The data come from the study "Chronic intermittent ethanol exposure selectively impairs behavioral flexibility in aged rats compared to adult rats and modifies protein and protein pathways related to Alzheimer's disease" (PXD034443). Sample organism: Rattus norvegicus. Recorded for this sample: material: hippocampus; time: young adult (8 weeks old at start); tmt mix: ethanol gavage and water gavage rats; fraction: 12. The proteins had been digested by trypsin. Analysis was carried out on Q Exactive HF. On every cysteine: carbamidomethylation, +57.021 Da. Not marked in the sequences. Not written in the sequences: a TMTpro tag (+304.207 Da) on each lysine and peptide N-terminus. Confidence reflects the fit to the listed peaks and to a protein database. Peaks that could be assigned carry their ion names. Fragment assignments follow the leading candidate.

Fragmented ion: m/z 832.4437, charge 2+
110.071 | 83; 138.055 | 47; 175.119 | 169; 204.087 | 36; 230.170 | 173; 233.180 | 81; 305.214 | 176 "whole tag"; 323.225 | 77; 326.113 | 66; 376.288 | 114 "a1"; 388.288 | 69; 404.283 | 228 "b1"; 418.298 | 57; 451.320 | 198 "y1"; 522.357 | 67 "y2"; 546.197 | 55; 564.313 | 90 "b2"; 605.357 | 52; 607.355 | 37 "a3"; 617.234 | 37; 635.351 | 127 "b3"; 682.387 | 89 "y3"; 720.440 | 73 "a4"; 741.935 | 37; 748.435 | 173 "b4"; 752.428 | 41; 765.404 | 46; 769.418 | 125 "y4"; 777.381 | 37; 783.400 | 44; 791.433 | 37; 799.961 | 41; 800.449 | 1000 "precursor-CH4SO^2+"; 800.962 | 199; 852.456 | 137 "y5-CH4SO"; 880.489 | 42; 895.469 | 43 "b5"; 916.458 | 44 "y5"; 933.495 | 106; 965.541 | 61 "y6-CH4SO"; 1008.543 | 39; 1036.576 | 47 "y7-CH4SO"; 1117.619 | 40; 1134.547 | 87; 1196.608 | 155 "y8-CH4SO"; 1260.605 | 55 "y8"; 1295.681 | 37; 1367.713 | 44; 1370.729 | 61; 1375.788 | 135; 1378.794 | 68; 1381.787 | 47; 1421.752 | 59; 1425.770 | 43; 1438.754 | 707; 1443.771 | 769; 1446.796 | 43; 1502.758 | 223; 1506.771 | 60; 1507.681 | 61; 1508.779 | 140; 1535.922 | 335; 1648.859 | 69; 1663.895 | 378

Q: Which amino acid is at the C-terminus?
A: K = lysine.

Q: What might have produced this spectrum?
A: VCALM(+15.99)SCAK (0.99)

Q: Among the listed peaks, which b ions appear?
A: b1, b2, b3, b4 and b5.

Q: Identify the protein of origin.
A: Aldo-keto reductase family 1 member B1 (Akr1b1, P07943), residues 298 to 306 (other genes whose proteins hold it: 1).

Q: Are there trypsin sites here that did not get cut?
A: No missed sites.

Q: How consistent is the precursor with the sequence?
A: Taking 832.4449 as the calculated m/z, the error equals -1.4 ppm.